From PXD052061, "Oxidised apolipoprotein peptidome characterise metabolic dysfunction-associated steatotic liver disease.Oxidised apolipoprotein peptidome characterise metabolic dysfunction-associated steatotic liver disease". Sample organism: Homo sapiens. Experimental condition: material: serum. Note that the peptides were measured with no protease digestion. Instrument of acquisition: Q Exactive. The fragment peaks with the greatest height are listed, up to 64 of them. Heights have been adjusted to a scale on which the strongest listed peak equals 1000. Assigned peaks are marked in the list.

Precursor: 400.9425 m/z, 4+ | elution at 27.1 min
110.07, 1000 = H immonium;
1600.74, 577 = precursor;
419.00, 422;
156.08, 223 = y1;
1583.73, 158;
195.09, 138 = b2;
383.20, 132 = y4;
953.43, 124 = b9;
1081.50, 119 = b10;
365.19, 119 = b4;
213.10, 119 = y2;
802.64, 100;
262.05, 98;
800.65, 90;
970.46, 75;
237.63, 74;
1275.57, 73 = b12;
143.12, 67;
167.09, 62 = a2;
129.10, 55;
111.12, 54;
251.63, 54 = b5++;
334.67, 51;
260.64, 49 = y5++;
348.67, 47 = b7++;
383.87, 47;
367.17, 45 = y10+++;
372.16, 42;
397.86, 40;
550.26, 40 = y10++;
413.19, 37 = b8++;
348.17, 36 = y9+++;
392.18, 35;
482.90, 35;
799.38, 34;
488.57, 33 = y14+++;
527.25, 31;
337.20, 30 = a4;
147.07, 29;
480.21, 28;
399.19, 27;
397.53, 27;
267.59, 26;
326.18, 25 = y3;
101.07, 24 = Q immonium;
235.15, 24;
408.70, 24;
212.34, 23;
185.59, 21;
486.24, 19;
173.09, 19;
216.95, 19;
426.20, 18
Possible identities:
- HGLGHGHEQQHGLGH [99%]
Monoisotopic mass: 1599.7403 Da; Mass error: +0.4 ppm; Explained intensity: 63%; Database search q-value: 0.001; Protein: Kininogen-1 (KNG1, P01042); Protein's organism: Homo sapiens; Residues the ladder does not order: L3-G4